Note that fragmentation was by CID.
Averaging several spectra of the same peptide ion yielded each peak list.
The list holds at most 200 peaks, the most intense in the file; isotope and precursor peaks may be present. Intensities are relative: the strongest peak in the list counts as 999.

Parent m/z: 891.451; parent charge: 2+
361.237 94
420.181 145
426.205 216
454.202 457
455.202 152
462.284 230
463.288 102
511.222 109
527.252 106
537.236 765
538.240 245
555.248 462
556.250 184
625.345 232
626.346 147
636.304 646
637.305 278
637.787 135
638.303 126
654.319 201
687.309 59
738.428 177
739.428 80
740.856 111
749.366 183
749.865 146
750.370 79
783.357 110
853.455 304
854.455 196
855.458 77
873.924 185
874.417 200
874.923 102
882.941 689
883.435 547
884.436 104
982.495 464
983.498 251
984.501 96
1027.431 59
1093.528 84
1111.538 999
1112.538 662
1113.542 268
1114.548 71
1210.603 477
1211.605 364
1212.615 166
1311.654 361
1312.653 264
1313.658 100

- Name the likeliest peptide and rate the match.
  QGVWTVEEDLYTTLK
Reliability: 99%

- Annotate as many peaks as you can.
  y3 361.237; b4-NH3 454.202; b4-NH3 13C 455.202; y4 462.284; y4 13C 463.288; b5-NH3 555.248; b5-NH3 13C 556.250; y5 625.345; y5 13C 626.346; b6-NH3 654.319; y6 738.428; y6 13C 739.428; y12-NH3++ 740.856; y12++ 749.366; y12++ 13C 749.865; y12++ 13C2 750.370; b7-NH3 783.357; y7 853.455; y7 13C 854.455; y7 13C2 855.458; y8 982.495; y8 13C 983.498; y8 13C2 984.501; b9-NH3 1027.431; y9-H2O 1093.528; y9 1111.538; y9 13C 1112.538; y9 13C2 1113.542; y9 13C3 1114.548; y10 1210.603; y10 13C 1211.605; y10 13C2 1212.615; y11 1311.654; y11 13C 1312.653; y11 13C2 1313.658

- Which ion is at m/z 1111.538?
  m/z 1111.538 is assigned as y9, that is, the last 9 residues (EEDLYTTLK), charge 1+.

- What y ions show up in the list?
  y3, y4, y5, y6, y7, y8, y9, y10, y11 and y12.